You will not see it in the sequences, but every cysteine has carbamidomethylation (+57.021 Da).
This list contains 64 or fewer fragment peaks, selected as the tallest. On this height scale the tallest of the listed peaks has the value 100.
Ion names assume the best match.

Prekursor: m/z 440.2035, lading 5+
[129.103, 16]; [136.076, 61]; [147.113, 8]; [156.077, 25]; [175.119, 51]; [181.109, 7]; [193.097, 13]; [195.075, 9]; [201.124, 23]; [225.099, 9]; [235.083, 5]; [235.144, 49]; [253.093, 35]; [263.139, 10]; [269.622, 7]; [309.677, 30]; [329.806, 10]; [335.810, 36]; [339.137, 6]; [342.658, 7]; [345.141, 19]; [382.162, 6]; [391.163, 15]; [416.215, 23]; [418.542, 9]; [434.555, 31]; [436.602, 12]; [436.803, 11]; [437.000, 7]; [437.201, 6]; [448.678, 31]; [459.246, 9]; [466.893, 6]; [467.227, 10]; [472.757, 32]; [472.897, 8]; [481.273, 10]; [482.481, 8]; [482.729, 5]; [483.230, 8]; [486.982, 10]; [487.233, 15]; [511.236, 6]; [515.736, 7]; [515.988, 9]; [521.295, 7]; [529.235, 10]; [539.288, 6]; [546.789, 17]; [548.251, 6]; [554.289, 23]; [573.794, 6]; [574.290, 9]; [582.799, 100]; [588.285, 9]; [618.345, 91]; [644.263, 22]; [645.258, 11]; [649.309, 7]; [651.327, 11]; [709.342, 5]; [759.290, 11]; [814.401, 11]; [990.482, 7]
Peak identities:
175.119 → y(1) +R
459.246 → y(3) +FH
588.285 → y(4) +E
416.215 → y(6)++ +SR
472.757 → y(7)++ +I
554.289 → y(8)++ +Y
582.799 → y(9)++ +G
651.327 → y(10)++ +H
434.555 → y(10)+++
472.897 → y(11)+++ +D
511.236 → y(12)+++ +D
253.093 → b(2) +HN[Deamidated]
269.622 → b(4)++ +ER
391.163 → b(6)++ +QD
448.678 → b(7)++ +D
345.141 → b(8)+++ +H
814.401 → y(6)-NH3
573.794 → y(9)-H2O++
574.290 → y(9)-NH3++
235.083 → b(2)-H2O
382.162 → b(6)-H2O++
225.099 → a(2)
436.602 → parent-H2O^5
436.803 → parent-NH3^5
201.124 → internal-IS
529.235 → internal-N[Deamidated]ERQ
136.076 → immonium Y
437.000 → parent-NH3^5 13C
437.201 → parent-NH3^5 13C2
Candidates, best first:
* HN[Deamidated]ERQDDHGYISREFHR | good
Molecular formula: C92H133N33O31; Error: -1.5 ppm; Cleavages seen: 12 of 16; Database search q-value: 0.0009; Stretches of unproven order: H1-N2, E3-R4, S12-R13, F15-H16

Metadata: Sample species: Homo sapiens. Sample details: material: lens fiber cells; extract: urea-insoluble fraction. The protease used was trypsin. Data were collected with HCD fragmentation on Q Exactive.